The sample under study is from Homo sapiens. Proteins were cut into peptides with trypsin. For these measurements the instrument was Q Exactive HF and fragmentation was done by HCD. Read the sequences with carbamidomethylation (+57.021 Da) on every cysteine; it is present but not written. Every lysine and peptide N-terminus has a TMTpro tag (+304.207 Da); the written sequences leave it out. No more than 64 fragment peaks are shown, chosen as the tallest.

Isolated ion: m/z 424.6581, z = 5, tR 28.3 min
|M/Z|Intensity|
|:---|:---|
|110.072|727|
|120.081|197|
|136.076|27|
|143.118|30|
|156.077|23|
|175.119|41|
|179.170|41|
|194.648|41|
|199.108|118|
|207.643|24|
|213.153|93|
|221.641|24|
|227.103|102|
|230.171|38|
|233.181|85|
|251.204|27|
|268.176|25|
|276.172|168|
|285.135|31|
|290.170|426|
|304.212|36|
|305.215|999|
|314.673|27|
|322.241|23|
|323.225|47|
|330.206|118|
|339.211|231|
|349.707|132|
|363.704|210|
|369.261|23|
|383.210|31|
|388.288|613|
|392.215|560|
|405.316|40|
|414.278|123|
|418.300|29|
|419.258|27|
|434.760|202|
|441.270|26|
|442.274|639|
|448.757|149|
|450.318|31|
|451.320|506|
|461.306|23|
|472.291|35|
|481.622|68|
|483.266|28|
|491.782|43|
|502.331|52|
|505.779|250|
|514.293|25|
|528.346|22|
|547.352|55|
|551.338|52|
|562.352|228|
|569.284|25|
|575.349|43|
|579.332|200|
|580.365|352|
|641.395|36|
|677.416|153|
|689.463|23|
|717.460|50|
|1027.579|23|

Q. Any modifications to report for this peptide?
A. No.

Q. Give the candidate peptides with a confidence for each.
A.
1) HHFGINKPEK	99%

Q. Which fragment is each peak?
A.
110.072	H immonium
120.081	F immonium
199.108	internal PE-CO
221.641	b1++
227.103	internal PE
285.135	internal HF
290.170	b2++
305.215	tag ion
330.206	y3-H2O++
339.211	y3++
363.704	b3++
383.210	b4-H2O++
392.215	b4++
414.278	a1
442.274	b1
448.757	b5++
451.320	y1
481.622	b7+++
505.779	b6++
547.352	internal NK
551.338	a2
562.352	y2-H2O
579.332	b2
580.365	y2
677.416	y3
717.460	internal GINK